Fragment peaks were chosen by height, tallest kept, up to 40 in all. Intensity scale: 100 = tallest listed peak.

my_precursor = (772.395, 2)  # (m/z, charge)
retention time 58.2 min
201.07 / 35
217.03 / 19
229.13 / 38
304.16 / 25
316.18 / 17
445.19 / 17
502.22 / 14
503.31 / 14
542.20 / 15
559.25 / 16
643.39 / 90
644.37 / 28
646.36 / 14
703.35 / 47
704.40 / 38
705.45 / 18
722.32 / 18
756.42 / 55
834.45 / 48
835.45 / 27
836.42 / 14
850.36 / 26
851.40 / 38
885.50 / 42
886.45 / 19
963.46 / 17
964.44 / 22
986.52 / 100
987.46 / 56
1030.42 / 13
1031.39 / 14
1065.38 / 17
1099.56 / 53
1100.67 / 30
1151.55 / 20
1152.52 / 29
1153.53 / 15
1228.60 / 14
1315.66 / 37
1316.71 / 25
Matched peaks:
201.07	a2
229.13	b2
304.16	y2
316.18	b3
445.19	b4
643.39	y5
644.37	y5 13C
756.42	y6
885.50	y7
886.45	y7 13C
986.52	y8
987.46	y8 13C
1099.56	y9
1100.67	y9 13C
1228.60	y10
1315.66	y11
1316.71	y11 13C
Potential peptides: {"VESELTELPLEER": "confident, 99%"}
Monoisotopic mass: 1542.7777 Da
Intensity explained: 57%
Backbone bonds with an ion: 8 of 12

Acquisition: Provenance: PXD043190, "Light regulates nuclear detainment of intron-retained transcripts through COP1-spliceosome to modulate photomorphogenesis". organism=Arabidopsis thaliana. Experimental condition: genotype: DCS5 overexpression (YFP tag); treatment: immunoprecipitation bait DCS5 (YFP tag). Enzymatic digestion was performed using trypsin. Fragmentation by HCD; spectra measured on Orbitrap Fusion. MS2 resolution: low (0.5 m/z tolerance).